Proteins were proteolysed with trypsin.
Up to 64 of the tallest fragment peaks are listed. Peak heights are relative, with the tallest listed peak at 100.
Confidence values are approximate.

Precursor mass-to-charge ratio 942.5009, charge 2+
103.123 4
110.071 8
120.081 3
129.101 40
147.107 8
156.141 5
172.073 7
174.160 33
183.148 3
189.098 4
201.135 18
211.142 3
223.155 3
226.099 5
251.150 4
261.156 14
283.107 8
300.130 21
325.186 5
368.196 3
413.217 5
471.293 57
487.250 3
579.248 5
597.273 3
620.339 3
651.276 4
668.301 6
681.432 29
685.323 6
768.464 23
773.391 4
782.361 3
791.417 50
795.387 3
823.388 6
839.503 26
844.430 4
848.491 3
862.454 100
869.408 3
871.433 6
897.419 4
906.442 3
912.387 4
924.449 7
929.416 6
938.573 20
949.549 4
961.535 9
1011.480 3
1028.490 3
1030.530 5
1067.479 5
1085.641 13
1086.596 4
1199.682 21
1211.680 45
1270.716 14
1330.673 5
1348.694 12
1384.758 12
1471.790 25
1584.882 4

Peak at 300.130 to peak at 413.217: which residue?
The gap amounts to 113.087; the matching residue is leucine or isoleucine (L/I) at residue mass 113.084.

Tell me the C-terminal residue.
It is lysine (K).

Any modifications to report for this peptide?
No.

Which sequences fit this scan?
{"GNQLSNANFVASPLPINK": "99%"}

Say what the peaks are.
471.293 -> y4 | 681.432 -> y6 | 839.503 -> y8 | 1471.790 -> y14 | 768.464 -> y7 | 1199.682 -> y11 | 300.130 -> b3 | 938.573 -> y9 | 1270.716 -> y12 | 261.156 -> y2 | 1085.641 -> y10 | 1384.758 -> y13 | 283.107 -> b3-NH3 | 172.073 -> b2 | 685.323 -> b7 | 929.416 -> b9-NH3 | 668.301 -> b7-NH3 | 413.217 -> b4 | 325.186 -> int PIN | 1584.882 -> y15 | 120.081 -> imm. F | 1028.490 -> b10-NH3 | 597.273 -> b6-NH3

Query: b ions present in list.
b2, b3, b4 and b7.

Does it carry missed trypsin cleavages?
Zero missed sites.

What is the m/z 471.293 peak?
The annotation at m/z 471.293 is y4, which stands for the last 4 residues (PINK), charge 1+.